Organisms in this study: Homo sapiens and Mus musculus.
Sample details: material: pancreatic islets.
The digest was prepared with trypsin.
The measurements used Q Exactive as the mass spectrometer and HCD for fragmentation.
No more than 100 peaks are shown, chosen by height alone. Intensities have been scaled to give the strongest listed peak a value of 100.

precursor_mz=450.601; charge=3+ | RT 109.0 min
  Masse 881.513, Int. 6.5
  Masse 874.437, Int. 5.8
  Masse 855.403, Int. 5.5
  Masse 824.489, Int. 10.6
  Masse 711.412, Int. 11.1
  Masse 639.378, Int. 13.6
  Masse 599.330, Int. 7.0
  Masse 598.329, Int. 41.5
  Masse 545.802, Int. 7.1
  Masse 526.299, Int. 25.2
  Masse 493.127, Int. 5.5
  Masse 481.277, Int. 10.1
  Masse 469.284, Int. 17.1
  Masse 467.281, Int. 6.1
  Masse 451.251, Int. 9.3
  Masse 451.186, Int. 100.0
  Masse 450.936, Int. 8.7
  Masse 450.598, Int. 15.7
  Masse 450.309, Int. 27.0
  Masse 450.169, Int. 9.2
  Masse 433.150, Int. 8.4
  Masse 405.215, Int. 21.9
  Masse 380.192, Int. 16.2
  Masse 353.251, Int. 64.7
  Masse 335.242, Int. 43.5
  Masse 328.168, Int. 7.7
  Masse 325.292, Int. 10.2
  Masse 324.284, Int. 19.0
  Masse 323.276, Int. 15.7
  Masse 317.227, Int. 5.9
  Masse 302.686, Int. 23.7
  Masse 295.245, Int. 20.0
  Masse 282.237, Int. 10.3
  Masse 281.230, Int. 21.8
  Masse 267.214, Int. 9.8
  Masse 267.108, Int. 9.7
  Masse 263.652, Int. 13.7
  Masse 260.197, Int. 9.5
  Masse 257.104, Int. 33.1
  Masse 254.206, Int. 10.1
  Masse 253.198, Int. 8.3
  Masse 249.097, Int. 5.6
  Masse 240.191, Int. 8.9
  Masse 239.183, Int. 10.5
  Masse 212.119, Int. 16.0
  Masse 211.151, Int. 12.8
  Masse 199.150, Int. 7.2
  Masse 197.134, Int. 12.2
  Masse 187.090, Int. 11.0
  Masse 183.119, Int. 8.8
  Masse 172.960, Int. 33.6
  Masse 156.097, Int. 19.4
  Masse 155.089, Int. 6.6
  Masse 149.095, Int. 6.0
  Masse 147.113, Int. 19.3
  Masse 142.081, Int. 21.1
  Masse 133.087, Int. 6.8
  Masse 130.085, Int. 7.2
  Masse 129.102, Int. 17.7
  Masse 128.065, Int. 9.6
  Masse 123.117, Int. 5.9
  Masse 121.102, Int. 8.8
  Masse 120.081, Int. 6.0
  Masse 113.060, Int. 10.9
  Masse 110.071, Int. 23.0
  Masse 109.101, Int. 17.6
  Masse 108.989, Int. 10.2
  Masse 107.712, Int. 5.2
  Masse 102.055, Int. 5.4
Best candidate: no reliable match
Observed mass: 1348.781 Da